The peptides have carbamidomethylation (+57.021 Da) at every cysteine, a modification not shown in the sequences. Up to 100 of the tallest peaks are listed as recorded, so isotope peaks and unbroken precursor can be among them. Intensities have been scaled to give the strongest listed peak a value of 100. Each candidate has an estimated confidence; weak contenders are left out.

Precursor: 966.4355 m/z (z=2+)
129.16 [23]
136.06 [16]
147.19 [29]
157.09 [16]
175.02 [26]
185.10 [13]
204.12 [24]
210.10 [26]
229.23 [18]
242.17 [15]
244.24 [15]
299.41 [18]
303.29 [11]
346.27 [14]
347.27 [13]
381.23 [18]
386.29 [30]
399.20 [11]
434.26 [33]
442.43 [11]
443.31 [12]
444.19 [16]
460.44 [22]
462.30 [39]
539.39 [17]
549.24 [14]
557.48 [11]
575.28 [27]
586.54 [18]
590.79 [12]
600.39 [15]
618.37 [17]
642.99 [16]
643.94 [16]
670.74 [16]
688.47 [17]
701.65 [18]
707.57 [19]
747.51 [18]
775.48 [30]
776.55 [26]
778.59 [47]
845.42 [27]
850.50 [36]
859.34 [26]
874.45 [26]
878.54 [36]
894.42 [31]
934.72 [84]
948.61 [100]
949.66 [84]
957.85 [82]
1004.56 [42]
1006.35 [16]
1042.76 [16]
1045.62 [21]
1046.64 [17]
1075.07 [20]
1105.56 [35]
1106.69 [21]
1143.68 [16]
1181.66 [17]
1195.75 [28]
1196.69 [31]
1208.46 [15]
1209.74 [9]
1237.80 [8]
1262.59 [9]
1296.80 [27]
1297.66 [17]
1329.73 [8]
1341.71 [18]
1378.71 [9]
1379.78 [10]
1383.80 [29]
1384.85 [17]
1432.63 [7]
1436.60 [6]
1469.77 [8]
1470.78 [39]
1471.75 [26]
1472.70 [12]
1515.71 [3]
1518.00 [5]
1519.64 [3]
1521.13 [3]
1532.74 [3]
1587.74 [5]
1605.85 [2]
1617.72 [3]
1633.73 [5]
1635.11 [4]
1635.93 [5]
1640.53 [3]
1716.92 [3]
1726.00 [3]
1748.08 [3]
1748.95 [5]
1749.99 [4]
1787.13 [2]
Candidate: SPGGYSSTGSEFSLDNAQK
Estimated probability: 0.99
Modified residues: none
Precursor mass error: +1.0 ppm
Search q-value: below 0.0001
Order not fixed by the main ion series: S1-P2, G9-F12, A17-Q18
Labelled peaks:
- 957.85: precursor-H2O++
- 462.30: b5
- 1470.78: y14
- 434.26: a5
- 775.48: y7
- 147.19: y1
- 1383.80: y13
- 1195.75: y11
- 1296.80: y12
- 575.28: y5
- 874.45: y17++
- 1471.75: y14 isotope
- 129.16: y1-H2O
- 460.44: y4
- 688.47: y6
- 618.37: b7-H2O
- 1384.85: y13 isotope
- 1297.66: y12 isotope
- 444.19: b5-H2O
- 136.06: imm(Y)
- 157.09: a2
- 242.17: b3
- 549.24: b6
- 346.27: y3
- 185.10: b2
- 443.31: y4-NH3
- 442.43: y4-H2O
- 1329.73: a14
- 1633.73: y15

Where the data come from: The material is from Arabidopsis thaliana. The proteins underwent trypsin digestion. Spectra were acquired on Orbitrap Fusion. The fragment scans are low resolution (about ±0.5 m/z).